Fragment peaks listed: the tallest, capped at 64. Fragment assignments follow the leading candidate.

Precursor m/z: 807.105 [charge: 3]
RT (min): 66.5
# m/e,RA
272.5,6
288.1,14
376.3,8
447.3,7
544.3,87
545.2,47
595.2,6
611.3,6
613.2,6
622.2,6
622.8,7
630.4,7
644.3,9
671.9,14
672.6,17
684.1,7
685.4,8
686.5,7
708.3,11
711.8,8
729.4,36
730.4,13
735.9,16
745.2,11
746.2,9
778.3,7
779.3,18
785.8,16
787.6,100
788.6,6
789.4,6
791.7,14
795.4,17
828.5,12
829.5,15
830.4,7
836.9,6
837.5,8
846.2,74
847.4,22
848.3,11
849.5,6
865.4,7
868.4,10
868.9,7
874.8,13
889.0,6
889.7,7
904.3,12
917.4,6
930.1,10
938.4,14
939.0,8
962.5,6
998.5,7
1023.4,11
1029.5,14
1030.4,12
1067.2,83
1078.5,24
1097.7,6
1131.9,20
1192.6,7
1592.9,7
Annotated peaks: 376.3 -> y1, 447.3 -> y2, 544.3 -> y3, 613.2 -> b6, 672.6 -> y11²⁺, 729.4 -> y5, 730.4 -> y5 M+1, 828.5 -> y6, 829.5 -> b8-H2O, 830.4 -> b8-H2O M+1, 836.9 -> b16-H2O²⁺, 846.2 -> b16²⁺, 865.4 -> b17-H2O²⁺, 868.4 -> y14²⁺, 874.8 -> b17²⁺, 904.3 -> y15²⁺, 938.4 -> b18²⁺
What it could be: {"TTPSIIAYTQDGETLVGQPAK[+229.1629]": "strong"}
Mods: a TMT 6/10/11-plex tag on K21 | Chemical formula: C104[13C]4H176N25[15N]O36 | Intensity explained: 34% | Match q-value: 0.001 | Species: Escherichia coli | Precursor neutral mass: 2418.293 Da

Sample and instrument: The sample was taken from Escherichia coli. Sample details: strain: DH5-alpha; material: cell lysate digest; medium: LB broth. The digest was prepared with trypsin. MS/MS on Orbitrap Fusion, fragmentation by CID. MS2 resolution: low (0.5 m/z tolerance).